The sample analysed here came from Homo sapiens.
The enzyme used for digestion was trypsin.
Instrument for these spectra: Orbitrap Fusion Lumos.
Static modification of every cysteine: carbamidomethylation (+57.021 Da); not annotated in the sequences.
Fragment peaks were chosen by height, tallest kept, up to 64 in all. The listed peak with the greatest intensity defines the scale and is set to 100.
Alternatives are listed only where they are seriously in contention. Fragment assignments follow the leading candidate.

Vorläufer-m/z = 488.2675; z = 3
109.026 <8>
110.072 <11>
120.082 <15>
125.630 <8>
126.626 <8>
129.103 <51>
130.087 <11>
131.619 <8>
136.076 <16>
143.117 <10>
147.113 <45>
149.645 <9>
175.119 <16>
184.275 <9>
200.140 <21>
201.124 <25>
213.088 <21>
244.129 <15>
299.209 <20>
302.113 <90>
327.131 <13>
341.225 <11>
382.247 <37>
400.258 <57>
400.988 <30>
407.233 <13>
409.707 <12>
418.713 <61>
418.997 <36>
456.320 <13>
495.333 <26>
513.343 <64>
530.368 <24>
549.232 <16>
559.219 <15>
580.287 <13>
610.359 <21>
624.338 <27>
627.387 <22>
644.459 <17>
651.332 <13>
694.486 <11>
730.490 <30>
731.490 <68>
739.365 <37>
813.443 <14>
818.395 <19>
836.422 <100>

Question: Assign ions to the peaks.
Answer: 147.113 -> y1; 624.338 -> y5; 739.365 -> y6; 836.422 -> y7; 418.713 -> y7^2; 200.140 -> b2; 299.209 -> b3; 400.258 -> b4; 513.343 -> b5; 627.387 -> b6; 129.103 -> y1-H2O; 130.087 -> y1-NH3; 409.707 -> y7-H2O^2; 382.247 -> b4-H2O; 495.333 -> b5-H2O; 610.359 -> b6-NH3; 201.124 -> internal VT; 213.088 -> internal PD; 327.131 -> internal NPD; 136.076 -> imm(Y)

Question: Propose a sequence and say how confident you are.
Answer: KAVTLNPDNSYIK (0.99)